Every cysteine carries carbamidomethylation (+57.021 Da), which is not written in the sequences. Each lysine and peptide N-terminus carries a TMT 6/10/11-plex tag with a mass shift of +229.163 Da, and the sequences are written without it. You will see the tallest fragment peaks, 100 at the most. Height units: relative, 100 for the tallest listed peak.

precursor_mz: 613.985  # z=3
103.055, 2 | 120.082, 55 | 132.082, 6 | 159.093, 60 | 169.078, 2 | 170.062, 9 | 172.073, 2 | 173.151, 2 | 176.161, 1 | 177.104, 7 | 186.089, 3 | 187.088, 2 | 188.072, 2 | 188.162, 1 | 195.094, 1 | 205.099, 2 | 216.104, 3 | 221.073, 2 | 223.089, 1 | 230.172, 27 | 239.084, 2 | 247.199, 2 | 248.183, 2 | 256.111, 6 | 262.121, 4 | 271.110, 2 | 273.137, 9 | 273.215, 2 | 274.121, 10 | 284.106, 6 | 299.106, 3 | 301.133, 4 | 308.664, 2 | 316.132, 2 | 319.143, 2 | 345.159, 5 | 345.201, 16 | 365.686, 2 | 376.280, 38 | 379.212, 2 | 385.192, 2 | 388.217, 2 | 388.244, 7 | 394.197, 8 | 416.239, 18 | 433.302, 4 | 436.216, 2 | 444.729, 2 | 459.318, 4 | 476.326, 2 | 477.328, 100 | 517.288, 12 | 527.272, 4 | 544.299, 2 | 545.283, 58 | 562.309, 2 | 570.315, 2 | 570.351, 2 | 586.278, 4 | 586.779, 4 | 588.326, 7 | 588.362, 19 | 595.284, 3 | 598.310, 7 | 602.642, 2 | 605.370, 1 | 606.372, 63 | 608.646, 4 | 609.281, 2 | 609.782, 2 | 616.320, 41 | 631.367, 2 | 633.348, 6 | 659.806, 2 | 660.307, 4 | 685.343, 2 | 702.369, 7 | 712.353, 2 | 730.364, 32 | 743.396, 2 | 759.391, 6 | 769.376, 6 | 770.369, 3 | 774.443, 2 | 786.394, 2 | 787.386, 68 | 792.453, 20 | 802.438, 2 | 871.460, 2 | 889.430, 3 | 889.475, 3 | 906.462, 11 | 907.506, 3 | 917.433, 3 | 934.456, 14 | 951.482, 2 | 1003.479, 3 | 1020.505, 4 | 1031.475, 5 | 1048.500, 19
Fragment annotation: 120.082 -> imm F; 159.093 -> imm W; 172.073 -> int(NG); 177.104 -> int(GF-CO); 186.089 -> int(AN); 205.099 -> int(GF); 230.172 -> intact tag; 262.121 -> int(FN); 273.137 -> int(NW-CO); 301.133 -> int(NW); 316.132 -> int(WE); 319.143 -> int(NGF); 345.201 -> b1+; 376.280 -> y1+; 388.217 -> y4-NH3++; 388.244 -> a2+; 416.239 -> b2+; 459.318 -> y2-H2O+; 477.328 -> y2+; 517.288 -> a3+; 527.272 -> b3-H2O+; 545.283 -> b3+; 588.326 -> a4+; 588.362 -> y3-H2O+; 598.310 -> b4-H2O+; 606.372 -> y3+; 616.320 -> b4+; 702.369 -> a5+; 712.353 -> b5-H2O+; 730.364 -> b5+; 759.391 -> a6+; 769.376 -> b6-H2O+; 774.443 -> y4-H2O+; 787.386 -> b6+; 792.453 -> y4+; 889.475 -> y5-NH3+; 906.462 -> a7+; 917.433 -> b7-NH3+; 934.456 -> b7+; 1020.505 -> a8+; 1031.475 -> b8-NH3+; 1048.500 -> b8+
Best hit: DAQ(+0.98)ANGFNWETK [almost certain, 99%]
Calculated monoisotopic mass: 1838.9205 Da; Matched intensity: 82%; Bonds covered: 11 of 11; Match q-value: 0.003; Order not fixed by the main ion series: none

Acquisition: The sample was taken from Desulfitobacterium hafniense DCB-2. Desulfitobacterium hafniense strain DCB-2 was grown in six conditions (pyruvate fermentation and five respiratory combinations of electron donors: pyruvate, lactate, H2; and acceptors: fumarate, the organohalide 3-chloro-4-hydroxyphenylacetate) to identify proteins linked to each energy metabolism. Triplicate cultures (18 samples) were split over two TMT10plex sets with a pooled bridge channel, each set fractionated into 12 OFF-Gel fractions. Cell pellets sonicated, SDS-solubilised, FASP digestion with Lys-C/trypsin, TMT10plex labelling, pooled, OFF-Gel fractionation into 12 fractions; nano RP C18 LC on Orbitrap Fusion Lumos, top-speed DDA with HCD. The sample: strain: DCB-2; material: cells; extract: OFF-Gel peptide fraction; fraction: 01. The sample was digested using trypsin. Fragmentation: HCD; instrument: Orbitrap Fusion Lumos.